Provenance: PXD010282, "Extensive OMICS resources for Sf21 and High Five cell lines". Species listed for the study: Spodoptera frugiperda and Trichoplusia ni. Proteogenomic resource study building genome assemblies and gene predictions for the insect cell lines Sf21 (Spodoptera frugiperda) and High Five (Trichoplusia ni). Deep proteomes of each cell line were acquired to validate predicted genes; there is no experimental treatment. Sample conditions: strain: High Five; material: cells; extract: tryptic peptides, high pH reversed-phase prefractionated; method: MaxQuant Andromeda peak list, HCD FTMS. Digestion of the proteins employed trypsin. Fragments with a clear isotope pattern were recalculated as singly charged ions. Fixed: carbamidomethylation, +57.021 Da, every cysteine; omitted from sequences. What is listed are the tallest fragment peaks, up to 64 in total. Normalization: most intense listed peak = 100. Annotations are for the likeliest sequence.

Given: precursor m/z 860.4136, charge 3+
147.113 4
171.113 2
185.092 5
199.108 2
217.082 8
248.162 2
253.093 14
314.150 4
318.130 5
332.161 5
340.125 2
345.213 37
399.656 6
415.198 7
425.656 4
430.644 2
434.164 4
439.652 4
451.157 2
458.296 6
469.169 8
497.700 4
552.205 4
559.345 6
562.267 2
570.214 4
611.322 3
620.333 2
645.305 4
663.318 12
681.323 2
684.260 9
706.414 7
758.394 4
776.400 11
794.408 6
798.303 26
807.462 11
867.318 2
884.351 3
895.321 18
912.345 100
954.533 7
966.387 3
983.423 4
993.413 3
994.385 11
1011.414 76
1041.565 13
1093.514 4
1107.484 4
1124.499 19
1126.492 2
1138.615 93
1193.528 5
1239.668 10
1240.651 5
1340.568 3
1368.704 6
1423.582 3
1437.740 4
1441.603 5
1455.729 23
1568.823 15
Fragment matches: 147.113 is y1, 171.113 is int TP-CO, 185.092 is int PS, 199.108 is int TP, 217.082 is int SE, 248.162 is y2, 253.093 is b2, 314.150 is int PSF-H2O, 318.130 is int SET, 332.161 is int PSF, 340.125 is b3, 345.213 is y3, 399.656 is b7++, 451.157 is b4-H2O, 458.296 is y4, 469.169 is b4, 497.700 is b9-NH3++, 552.205 is b5-H2O, 559.345 is y5, 570.214 is b5, 611.322 is y11-H2O++, 620.333 is y11++, 681.323 is int PSFTFT, 684.260 is b6, 706.414 is y6, 776.400 is y14-NH3++, 798.303 is b7, 807.462 is y7, 884.351 is a8, 895.321 is b8-NH3, 912.345 is b8, 954.533 is y8, 983.423 is a9, 993.413 is b9-H2O, 994.385 is b9-NH3, 1011.414 is b9, 1041.565 is y9, 1107.484 is b10-NH3, 1124.499 is b10, 1138.615 is y10, 1193.528 is b11-H2O, 1239.668 is y11, 1340.568 is b12, 1368.704 is y12, 1437.740 is y13-H2O, 1441.603 is b13, 1455.729 is y13, 1568.823 is y14
Ranking:
- DHSETNNNVLSETPSFTFTLPTK, very strong
Precursor mass error: +0.1 ppm | Explained intensity: 90% | Cleavages seen: 21 of 22 | Source protein: Nuclear pore complex protein Nup153 (LOC113506133, A0A7E5WVF1) | Protein positions: 767-789 | Order not fixed by the main ion series: D1-H2